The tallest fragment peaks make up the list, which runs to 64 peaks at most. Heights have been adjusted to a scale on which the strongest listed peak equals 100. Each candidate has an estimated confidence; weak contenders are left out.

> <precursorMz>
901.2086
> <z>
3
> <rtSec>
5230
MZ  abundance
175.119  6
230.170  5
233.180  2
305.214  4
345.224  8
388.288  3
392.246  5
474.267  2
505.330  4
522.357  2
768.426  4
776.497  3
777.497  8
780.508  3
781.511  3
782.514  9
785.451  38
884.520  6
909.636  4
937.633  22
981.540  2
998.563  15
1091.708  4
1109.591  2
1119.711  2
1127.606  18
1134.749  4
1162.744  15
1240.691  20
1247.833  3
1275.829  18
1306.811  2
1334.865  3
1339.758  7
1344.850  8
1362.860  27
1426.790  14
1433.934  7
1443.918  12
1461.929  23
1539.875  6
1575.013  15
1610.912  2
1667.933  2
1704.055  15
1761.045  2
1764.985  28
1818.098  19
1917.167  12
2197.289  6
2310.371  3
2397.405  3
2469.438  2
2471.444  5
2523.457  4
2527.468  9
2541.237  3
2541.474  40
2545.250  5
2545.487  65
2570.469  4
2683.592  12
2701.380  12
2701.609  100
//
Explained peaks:
m/z 175.119: y1
m/z 345.224: y3
m/z 474.267: y4
m/z 785.451: y7
m/z 884.520: y8
m/z 998.563: y9
m/z 1127.606: y10
m/z 1240.691: y11
m/z 1339.758: y12
m/z 1426.790: y13
m/z 1539.875: y14
m/z 1610.912: y15
m/z 1667.933: y16
m/z 1764.985: y17
m/z 2197.289: y18
m/z 2310.371: y19
m/z 392.246: b1
m/z 505.330: b2
m/z 937.633: b3
m/z 1091.708: b5
m/z 1162.744: b6
m/z 1275.829: b7
m/z 1362.860: b8
m/z 1461.929: b9
m/z 1575.013: b10
m/z 1704.055: b11
m/z 1818.098: b12
m/z 1917.167: b13
m/z 768.426: y7-NH3
m/z 981.540: y9-NH3
m/z 1109.591: y10-H2O
m/z 1344.850: b8-H2O
m/z 1443.918: b9-H2O
m/z 2397.405: b18-NH3
m/z 909.636: a3
m/z 1134.749: a6
m/z 1247.833: a7
m/z 1334.865: a8
m/z 1433.934: a9
m/z 2701.609: parent
m/z 305.214: cleaved tag
Assignment: [TMTpro]-SLK[TMTpro]PGALSVIENVPTIEGLR
Certainty: secure
Chemical formula: C109[13C]14H211N27[15N]4O35
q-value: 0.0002
From protein: STAM-binding protein (Stambp, Q8R424)
Location: 236-255
Taxon: Rattus norvegicus
Observed mass: 2700.604 Da
Stretches of unproven order: P14-I16, G18-L19

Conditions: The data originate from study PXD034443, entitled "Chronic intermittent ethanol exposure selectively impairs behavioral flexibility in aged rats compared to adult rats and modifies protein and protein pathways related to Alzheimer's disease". Biological source: Rattus norvegicus. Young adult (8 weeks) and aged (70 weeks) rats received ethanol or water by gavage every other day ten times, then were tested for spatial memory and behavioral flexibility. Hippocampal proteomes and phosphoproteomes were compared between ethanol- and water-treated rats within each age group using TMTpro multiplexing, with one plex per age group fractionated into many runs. Sample conditions: material: hippocampus; time: young adult (8 weeks old at start); tmt mix: ethanol gavage and water gavage rats; fraction: 14. Enzyme used for proteolysis: trypsin. Tandem mass spectra were obtained on Q Exactive HF.